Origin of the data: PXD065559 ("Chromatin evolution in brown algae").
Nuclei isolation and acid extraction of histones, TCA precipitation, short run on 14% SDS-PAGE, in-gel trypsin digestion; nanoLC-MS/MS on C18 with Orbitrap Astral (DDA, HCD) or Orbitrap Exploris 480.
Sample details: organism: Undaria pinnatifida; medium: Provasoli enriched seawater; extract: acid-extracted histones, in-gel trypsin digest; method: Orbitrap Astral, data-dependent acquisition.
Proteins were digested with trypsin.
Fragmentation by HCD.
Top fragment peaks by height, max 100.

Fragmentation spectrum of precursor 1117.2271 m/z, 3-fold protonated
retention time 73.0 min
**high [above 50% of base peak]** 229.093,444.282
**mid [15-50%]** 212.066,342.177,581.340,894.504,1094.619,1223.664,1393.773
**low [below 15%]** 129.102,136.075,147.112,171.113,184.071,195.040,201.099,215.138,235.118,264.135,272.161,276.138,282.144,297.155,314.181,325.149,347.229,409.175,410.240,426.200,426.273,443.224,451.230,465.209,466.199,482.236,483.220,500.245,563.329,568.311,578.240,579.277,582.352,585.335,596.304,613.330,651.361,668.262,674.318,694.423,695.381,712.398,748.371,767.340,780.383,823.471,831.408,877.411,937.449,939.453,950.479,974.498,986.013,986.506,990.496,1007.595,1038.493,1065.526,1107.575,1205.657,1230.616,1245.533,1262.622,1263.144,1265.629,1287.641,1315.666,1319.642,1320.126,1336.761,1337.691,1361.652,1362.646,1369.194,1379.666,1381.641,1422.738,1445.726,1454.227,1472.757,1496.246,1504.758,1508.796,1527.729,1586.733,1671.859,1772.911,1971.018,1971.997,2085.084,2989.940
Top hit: NNITGLVDYM[+15.9949]KNPTTYDGLESIAEIHPSIK (0.99)
Mods: oxidation on M10
Molecular formula: C147H233N37O50S
Theoretical neutral mass: 3348.6548 Da
Error: +1.4 ppm
Bond coverage: 24 of 29
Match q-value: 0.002
Protein match: Photosystem II cytochrome c550 (psbV, A0A6B7IKI5)
Ions assigned: {"229.093": "b2", "444.282": "y4", "342.177": "b3", "894.504": "y8", "1094.619": "y10", "1223.664": "y11", "581.340": "y5", "1393.773": "y13", "212.066": "b2-NH3", "1508.796": "y14", "1971.018": "y18", "443.224": "b4", "694.423": "y6", "823.471": "y7", "596.304": "b6-NH3", "1671.859": "y15", "1007.595": "y9", "613.330": "b6", "563.329": "y5-H2O", "1379.666": "b12", "695.381": "b7-NH3", "1504.758": "y27++", "325.149": "b3-NH3", "426.200": "b4-NH3", "712.398": "b7", "482.236": "b5-H2O", "1772.911": "y16", "1319.642": "y23++", "201.099": "a2", "585.335": "a6", "483.220": "b5-NH3", "314.181": "a3", "500.245": "b5", "1472.757": "y27-CH4SO++", "1336.761": "y12", "1320.126": "b24-NH3++", "347.229": "y3", "272.161": "internal ITG", "129.102": "y1-H2O", "1454.227": "y26++", "986.506": "y18++ M+1", "215.138": "internal IT", "780.383": "b14-H2O++", "276.138": "internal M[+15.9949]K", "1362.646": "b12-NH3", "136.075": "imm(Y)", "147.112": "y1", "1205.657": "y11-H2O", "171.113": "internal GL", "451.230": "internal AEIH", "235.118": "internal HP", "1361.652": "b12-H2O", "1315.666": "b12-CH4SO", "986.013": "y18++", "831.408": "b15-NH3++", "990.496": "b9", "1496.246": "y27-NH3++", "1287.641": "y23-CH4SO++", "1265.629": "b11", "1445.726": "y26-NH3++", "426.273": "y4-H2O"}